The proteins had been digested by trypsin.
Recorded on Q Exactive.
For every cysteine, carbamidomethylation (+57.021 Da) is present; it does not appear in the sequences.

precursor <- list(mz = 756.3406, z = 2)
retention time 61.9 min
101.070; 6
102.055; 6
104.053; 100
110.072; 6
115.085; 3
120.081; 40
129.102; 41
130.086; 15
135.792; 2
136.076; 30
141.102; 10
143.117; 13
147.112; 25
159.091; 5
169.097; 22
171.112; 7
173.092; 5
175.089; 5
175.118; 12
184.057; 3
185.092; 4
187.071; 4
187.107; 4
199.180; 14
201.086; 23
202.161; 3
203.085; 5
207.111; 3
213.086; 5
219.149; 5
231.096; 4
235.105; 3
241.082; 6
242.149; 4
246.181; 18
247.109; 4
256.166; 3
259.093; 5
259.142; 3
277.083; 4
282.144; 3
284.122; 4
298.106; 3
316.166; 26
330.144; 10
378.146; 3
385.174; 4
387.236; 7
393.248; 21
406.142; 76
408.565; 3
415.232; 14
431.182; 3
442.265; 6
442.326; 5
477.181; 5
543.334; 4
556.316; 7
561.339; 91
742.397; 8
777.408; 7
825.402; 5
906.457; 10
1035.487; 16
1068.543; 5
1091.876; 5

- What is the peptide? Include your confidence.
  (pyro)-QYMAEETDPAFVK (near certain)

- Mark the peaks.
  104.05 (imm M), 561.34 (y(5)), 406.14 (b(3)), 129.10 (y(1)-18), 120.08 (imm F), 136.08 (imm Y), 316.17 (internal-PAF), 147.11 (y(1)), 201.09 (internal-AE), 169.10 (internal-PA), 393.25 (y(3)), 246.18 (y(2)), 1035.49 (y(9)), 130.09 (y(1)-17), 415.23 (internal-PAFV), 906.46 (y(8)), 141.10 (internal-PA-28), 777.41 (y(7)), 101.07 (imm Q), 102.06 (imm E), 241.08 (internal-EE-18), 173.09 (internal-AE-28), 175.09 (internal-MA-28), 203.09 (internal-MA), 213.09 (internal-DP), 477.18 (b(4)), 259.09 (internal-EE), 284.12 (internal-DPA), 185.09 (internal-DP-28), 385.17 (internal-TDPA), 231.10 (internal-ET), 247.11 (a(2)), 378.15 (a(3))

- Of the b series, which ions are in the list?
  b3 and b4.

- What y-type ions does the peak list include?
  y1, y2, y3, y5, y7, y8 and y9.

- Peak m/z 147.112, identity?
  It is y(1) at m/z 147.112: the last residue (K), charge 1+.

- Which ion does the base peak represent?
  m/z 104.053, ion imm M, the immonium ion of methionine.